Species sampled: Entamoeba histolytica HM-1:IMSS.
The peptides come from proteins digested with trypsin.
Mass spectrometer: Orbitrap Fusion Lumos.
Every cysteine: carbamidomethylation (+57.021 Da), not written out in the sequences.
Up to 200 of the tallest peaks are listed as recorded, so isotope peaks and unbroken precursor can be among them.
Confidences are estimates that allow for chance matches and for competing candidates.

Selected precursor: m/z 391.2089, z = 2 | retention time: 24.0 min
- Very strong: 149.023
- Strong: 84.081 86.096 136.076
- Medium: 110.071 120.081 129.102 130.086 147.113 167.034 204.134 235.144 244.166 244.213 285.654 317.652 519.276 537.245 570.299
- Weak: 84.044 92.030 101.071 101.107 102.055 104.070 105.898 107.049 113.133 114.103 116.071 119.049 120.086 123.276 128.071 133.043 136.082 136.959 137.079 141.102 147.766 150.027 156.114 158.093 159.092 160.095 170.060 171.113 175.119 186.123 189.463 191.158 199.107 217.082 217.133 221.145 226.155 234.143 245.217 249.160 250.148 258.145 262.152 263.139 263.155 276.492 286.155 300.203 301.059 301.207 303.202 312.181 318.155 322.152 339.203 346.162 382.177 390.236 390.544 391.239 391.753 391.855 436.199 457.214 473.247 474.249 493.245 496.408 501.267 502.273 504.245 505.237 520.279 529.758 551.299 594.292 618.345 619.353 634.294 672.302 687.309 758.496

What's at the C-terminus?
Lysine, symbol K.

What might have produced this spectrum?
YVESVGK [98%]

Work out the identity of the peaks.
84.044 E-H2O immonium | 84.081 K-NH3 immonium | 101.107 K immonium | 102.055 E immonium | 129.102 y1-H2O | 130.086 y1-NH3 | 136.076 Y immonium | 137.079 Y immonium isotope | 147.113 y1 | 186.123 y2-H2O | 204.134 y2 | 235.144 a2 | 263.139 b2 | 303.202 y3 | 501.267 y5-H2O | 502.273 y5-H2O isotope | 519.276 y5 | 520.279 y5 isotope | 618.345 y6 | 619.353 y6 isotope

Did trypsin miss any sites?
There are none.

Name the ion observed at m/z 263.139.
m/z: 263.139 | Ion: b2 | Description: the first 2 residues (YV), charge 1+

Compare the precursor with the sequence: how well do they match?
The expected m/z is 391.2082, making the error +1.9 ppm.